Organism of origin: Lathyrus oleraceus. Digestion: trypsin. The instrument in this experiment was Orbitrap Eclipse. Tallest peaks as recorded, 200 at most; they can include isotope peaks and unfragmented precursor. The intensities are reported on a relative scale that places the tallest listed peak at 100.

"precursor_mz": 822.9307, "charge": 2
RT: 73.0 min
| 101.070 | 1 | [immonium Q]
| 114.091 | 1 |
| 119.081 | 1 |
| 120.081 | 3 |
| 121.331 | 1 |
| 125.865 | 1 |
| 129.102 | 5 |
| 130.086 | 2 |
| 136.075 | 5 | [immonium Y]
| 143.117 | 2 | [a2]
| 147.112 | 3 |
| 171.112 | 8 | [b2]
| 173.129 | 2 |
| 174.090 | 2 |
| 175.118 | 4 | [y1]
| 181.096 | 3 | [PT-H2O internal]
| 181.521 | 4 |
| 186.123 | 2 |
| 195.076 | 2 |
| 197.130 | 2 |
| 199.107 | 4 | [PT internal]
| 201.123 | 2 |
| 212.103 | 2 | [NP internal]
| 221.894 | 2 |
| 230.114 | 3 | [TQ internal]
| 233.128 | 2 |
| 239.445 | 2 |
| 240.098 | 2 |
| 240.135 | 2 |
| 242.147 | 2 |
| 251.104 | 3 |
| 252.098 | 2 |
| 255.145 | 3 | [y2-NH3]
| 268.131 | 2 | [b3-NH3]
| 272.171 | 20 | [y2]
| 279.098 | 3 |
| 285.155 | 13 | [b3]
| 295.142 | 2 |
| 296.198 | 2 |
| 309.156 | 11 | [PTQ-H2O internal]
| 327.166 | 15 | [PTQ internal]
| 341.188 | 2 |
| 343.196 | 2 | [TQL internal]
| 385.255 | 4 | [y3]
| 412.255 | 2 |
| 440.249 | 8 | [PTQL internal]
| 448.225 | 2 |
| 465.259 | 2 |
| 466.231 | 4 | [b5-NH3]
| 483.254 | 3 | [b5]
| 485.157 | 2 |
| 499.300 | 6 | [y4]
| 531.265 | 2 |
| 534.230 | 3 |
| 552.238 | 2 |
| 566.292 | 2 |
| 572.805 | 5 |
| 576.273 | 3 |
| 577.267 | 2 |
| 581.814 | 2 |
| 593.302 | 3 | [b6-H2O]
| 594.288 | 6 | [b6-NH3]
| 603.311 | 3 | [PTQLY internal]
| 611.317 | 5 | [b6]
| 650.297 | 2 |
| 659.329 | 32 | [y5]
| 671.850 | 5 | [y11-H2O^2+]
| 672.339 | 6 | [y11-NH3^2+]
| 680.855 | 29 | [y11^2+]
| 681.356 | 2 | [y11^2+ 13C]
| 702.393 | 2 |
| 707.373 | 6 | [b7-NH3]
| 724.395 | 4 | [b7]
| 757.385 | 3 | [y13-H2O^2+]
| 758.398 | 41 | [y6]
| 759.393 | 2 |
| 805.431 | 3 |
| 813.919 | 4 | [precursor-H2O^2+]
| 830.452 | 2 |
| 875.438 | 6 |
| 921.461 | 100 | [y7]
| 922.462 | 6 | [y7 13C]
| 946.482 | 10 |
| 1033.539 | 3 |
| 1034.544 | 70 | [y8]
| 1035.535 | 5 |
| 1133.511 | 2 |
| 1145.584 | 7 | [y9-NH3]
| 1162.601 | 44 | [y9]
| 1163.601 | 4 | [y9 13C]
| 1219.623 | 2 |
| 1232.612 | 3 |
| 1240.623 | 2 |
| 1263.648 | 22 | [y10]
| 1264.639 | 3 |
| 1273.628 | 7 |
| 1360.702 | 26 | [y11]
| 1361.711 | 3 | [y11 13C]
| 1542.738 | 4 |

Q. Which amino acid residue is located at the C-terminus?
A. Arginine, symbol R.

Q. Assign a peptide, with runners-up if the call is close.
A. LGNPTQLYVC(+57.02)NLPR
Match confidence: 99%
Not ruled out: none

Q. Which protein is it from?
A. RRM domain-containing protein (KIW84_030064, A0A9D5AYW5, Pisum sativum), residues 82 to 95.

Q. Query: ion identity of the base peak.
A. Identity of m/z 921.461: y7 - the last 7 residues (YVCNLPR), charge 1+.

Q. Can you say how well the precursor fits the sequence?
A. Error in ppm: +0.9 (calculated m/z 822.9300).

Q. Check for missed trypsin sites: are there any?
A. The peptide contains none.